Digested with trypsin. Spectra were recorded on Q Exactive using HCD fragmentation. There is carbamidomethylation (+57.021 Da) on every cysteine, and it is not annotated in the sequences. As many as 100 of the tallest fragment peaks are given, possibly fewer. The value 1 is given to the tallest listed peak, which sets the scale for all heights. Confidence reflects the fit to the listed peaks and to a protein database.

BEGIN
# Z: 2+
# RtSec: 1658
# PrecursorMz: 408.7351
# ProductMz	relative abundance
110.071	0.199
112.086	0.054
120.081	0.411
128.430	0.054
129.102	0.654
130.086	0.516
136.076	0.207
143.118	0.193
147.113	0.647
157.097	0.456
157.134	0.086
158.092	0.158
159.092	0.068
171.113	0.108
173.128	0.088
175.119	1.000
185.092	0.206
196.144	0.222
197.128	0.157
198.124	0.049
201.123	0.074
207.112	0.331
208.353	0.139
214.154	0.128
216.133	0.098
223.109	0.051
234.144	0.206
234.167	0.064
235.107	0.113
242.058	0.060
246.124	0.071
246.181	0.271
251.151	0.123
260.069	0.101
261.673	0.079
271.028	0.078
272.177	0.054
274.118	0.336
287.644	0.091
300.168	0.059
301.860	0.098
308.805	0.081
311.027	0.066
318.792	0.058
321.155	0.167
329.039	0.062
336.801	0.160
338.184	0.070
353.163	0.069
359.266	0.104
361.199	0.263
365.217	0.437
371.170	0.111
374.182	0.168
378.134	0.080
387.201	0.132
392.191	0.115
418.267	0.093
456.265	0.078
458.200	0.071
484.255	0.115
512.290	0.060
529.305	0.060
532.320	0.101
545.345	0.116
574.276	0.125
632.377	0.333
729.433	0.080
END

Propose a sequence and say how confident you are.
SPSWIVK (prob. 0.99)

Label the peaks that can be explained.
129.102  y(1)-H2O
130.086  y(1)-NH3
147.113  y(1)
157.097  a(2)
159.092  immonium W
185.092  b(2)
246.181  y(2)
353.163  internal PSW-H2O
359.266  y(3)
365.217  y(6)++
371.170  internal PSW
387.201  internal SWI
458.200  b(4)
484.255  internal PSWI
545.345  y(4)
632.377  y(5)
729.433  y(6)

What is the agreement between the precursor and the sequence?
The calculated m/z is 408.7343, so the error is +1.8 ppm.

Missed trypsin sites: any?
Zero missed sites.